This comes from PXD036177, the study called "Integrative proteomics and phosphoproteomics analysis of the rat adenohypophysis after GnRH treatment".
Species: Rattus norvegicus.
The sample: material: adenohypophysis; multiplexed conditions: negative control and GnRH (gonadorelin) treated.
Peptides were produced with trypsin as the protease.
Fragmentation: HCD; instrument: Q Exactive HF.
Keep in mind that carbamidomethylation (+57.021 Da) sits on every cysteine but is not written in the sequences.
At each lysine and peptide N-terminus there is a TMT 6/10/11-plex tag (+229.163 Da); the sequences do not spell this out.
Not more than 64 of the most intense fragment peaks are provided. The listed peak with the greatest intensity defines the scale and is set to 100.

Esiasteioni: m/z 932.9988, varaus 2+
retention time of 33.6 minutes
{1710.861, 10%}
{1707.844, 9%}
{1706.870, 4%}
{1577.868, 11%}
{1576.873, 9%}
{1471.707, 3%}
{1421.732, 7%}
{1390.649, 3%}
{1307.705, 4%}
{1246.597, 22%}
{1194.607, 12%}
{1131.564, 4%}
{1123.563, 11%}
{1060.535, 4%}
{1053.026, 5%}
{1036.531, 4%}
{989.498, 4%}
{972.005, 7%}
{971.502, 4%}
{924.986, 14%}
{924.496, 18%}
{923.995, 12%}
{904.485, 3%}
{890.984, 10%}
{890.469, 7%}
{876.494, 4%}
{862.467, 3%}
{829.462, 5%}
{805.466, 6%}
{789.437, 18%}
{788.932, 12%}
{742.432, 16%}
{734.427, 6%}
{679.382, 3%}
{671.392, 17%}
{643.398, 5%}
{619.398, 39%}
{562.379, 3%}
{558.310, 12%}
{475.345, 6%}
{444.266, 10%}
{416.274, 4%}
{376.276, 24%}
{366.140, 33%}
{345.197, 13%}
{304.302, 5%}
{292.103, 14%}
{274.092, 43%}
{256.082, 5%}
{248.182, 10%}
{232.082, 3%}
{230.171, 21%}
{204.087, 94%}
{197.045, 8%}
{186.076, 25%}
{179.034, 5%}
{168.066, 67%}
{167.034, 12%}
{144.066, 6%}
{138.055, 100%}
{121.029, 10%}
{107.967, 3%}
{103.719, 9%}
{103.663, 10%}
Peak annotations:
y_1 +K	376.276
y_2 +V	475.345
y_3 +S	562.379
y_4 +G	619.398
y_5 +D	734.427
y_6 +A	805.466
y_7 +A	876.494
y_8 +C	1036.531
y_9 +S	1123.563
y_10 +A	1194.607
y_12 +NL	1421.732
b_1 +D	345.197
b_2 +V	444.266
b_3 +N	558.310
b_4 +L	671.392
b_5 +A	742.432
b_6 +S	829.462
b_7 +C	989.498
b_8 +A	1060.535
b_9 +A	1131.564
b_10 +D	1246.597
b_12 +GS	1390.649
b_13-H2O	1471.707
a_2	416.274
a_4	643.398
precursor-H2O(2+)	923.995
precursor-NH3(2+)	924.496
tag ion	230.171
Best hit: DVNLASCAADGSVK
Confidence: secure
PTMs: only the fixed ones; Precursor mass error: +3.5 ppm; Bonds covered: 13 of 13; From protein: U4/U6 small nuclear ribonucleoprotein Prp4 (Prpf4, D4A7J8); Location: 292-305; Precursor neutral mass: 1863.983 Da; Residues the ladder does not order: none